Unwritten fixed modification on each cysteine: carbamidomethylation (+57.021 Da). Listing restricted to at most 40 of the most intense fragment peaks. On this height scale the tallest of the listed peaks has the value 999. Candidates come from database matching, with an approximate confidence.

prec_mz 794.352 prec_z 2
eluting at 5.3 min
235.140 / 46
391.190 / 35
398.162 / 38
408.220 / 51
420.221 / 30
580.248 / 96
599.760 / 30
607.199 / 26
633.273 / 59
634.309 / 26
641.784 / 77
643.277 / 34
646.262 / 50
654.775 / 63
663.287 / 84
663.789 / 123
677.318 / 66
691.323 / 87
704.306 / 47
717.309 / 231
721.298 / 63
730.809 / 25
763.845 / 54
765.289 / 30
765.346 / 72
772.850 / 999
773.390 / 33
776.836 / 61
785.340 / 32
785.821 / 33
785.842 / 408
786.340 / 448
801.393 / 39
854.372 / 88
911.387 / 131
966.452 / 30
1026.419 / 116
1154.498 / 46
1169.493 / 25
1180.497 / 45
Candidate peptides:
1. [Carbamyl]-YVQKDGHHCCLK - 80%
2. YVQK[Carbamyl]DGHHCCLK - 5%
3. something else - 15%
The doubt is over which residue is modified.
Identified fragments (best match):
235.140 / 46 (?)
391.190 / 35 (?)
398.162 / 38 (?)
408.220 / 51 (?)
420.221 / 30 (y3)
580.248 / 96 (y4)
599.760 / 30 (?)
607.199 / 26 (?)
633.273 / 59 (y10-NH3^2)
634.309 / 26 (?)
641.784 / 77 (y10^2)
643.277 / 34 (?)
646.262 / 50 (?)
654.775 / 63 (?)
663.287 / 84 (?)
663.789 / 123 (?)
677.318 / 66 (b5)
691.323 / 87 (y11^2)
704.306 / 47 (?)
717.309 / 231 (y5)
721.298 / 63 (b11^2)
730.809 / 25 (?)
763.845 / 54 (?)
765.289 / 30 (?)
765.346 / 72 (?)
772.850 / 999 (?)
773.390 / 33 (?)
776.836 / 61 (?)
785.340 / 32 (precursor-H2O^2)
785.821 / 33 (?)
785.842 / 408 (precursor-NH3^2)
786.340 / 448 (precursor-NH3^2 iso1)
801.393 / 39 (?)
854.372 / 88 (y6)
911.387 / 131 (y7)
966.452 / 30 (?)
1026.419 / 116 (y8)
1154.498 / 46 (y9)
1169.493 / 25 (?)
1180.497 / 45 (?)

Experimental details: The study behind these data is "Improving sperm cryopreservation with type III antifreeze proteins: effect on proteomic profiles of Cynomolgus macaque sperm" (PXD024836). Sample details: organism: Macaca fascicularis; material: sperm. Digested with trypsin. The peptides were measured on timsTOF Pro.